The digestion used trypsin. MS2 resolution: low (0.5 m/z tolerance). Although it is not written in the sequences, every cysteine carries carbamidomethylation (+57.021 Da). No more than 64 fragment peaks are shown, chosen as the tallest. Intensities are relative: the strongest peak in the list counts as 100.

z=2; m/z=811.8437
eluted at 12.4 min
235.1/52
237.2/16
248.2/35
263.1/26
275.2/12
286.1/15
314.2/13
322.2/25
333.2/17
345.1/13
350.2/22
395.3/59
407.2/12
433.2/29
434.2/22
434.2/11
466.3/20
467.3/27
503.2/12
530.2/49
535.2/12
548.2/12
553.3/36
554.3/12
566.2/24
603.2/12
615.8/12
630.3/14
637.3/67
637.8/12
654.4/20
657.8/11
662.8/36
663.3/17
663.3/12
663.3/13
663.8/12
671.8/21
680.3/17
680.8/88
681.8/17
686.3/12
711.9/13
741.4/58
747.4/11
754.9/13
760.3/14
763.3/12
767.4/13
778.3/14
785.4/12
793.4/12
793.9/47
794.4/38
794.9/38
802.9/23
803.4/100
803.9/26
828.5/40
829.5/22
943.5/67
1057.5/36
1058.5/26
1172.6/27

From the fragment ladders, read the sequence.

For the precursor at m/z 811.8437 in charge state 2+, the neutral mass is 1621.673 Da.

y ladder as read from the C-terminus, with water plus a proton (19.018) as the base:
y2 248.2: +229.2 = maybe D + N, or K/Q + T; order not shown
y3 395.3: +147.1 = F
y4 466.3: +71.0 = A
y5 553.3: +87.0 = S
y6 654.4: +101.1 = T
y7 741.4: +87.0 = S
y8 828.5: +87.1 = S
y9 943.5: +115.0 = D
y10 1057.5: +114.0 = N
y11 1172.6: +115.1 = D
Last y ion to whole peptide (MH+): 450.1 = an unresolved gap

b ladder (N-terminus first), start = proton (1.007):
b2 263.1: +262.1 = maybe D + F, or D + M(+15.99), or M + M, or V + Y; order not shown
b3 350.2: +87.1 = S
b5 566.2: +216.0 = maybe D + T, or E + S; order not shown
b6 680.3: +114.1 = N

From b 350.2, y 1172.6 and the neutral mass: 100.9 = T

Reading, N- to C-terminus: <262.1>STDNDSSTSAF<229.2> (unresolved stretches are given as masses).

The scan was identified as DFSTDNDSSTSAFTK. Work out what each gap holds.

262.1: DF, 262.095 by calculation
229.2: TK, 229.143 by calculation
The peptide's calculated mass is 1621.674 Da.

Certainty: 0.99
Peak labels: 235.1 = a2, 248.2 = y2, 263.1 = b2, 322.2 = a3, 350.2 = b3, 395.3 = y3, 433.2 = b4-H2O, 466.3 = y4, 548.2 = b5-H2O, 553.3 = y5, 554.3 = y5 isotope, 566.2 = b5, 637.3 = y12^2+ or y6-NH3, 654.4 = y6, 663.3 = b6-NH3, 680.3 = b6, 680.8 = y13^2+, 741.4 = y7, 778.3 = b7-NH3, 802.9 = prec-H2O^2+, 828.5 = y8, 829.5 = y8 isotope, 943.5 = y9, 1057.5 = y10, 1058.5 = y10 isotope, 1172.6 = y11